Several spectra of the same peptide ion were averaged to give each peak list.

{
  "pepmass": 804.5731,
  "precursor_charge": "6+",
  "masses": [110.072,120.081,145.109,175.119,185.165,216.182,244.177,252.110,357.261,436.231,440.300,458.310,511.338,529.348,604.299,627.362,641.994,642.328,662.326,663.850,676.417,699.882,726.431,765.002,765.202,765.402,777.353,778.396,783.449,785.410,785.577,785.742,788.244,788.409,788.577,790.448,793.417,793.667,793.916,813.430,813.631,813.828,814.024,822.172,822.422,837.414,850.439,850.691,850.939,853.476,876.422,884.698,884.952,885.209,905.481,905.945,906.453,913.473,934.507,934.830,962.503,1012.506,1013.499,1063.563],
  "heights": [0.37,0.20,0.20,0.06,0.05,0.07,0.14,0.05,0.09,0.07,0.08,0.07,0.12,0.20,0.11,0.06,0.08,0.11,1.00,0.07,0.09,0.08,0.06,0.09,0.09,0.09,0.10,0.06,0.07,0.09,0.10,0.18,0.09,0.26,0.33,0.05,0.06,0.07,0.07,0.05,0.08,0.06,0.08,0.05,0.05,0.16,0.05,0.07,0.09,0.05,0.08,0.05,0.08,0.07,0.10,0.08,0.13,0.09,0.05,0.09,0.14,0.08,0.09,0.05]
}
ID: [+144.1021]-VITAFNDGLNHLDS[+79.9663]LK[+144.1021]GTFASLSELHC[+57.0215]DK[+144.1021]LHVDPENFR
Est. probability: 0.30
Could also be: [+144.1021]-VITAFNDGLNHLDSLK[+144.1021]GTFASLS[+79.9663]ELHC[+57.0215]DK[+144.1021]LHVDPENFR - 0.30; [+144.1021]-VITAFNDGLNHLDSLK[+144.1021]GTFAS[+79.9663]LSELHC[+57.0215]DK[+144.1021]LHVDPENFR - 0.25; [+144.1021]-VITAFNDGLNHLDSLK[+144.1021]GT[+79.9663]FASLSELHC[+57.0215]DK[+144.1021]LHVDPENFR - 0.10
Localization is not certain.
Protein match: Hemoglobin subunit beta-1 (Hbb-b1, P02088); Residues: 68-105; Protein's organism: Mus musculus
Fragment ions (best match):
662.33	y5
110.07	imm(H)
788.58	parent-H3PO4^6 13C2
788.41	parent-H3PO4^6 13C
120.08	imm(F)
529.35	b4
145.11	cleaved tag
837.41	y12^2
244.18	b1
962.50	b8
906.45	y13^2 13C
511.34	b4-H2O
642.33	y14^3 13C
604.30	y13^3
905.48	b7
777.35	y6
676.42	b5
357.26	b2
788.24	parent-H3PO4^6
699.88	y10^2
905.95	y13^2
876.42	y7
641.99	y14^3
440.30	b3-H2O
458.31	b3
216.18	a1
663.85	b11^2
436.23	y3
175.12	y1
934.51	a8
252.11	internal NH

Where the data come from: Organism of origin: Mus musculus. Fragmentation was done with HCD.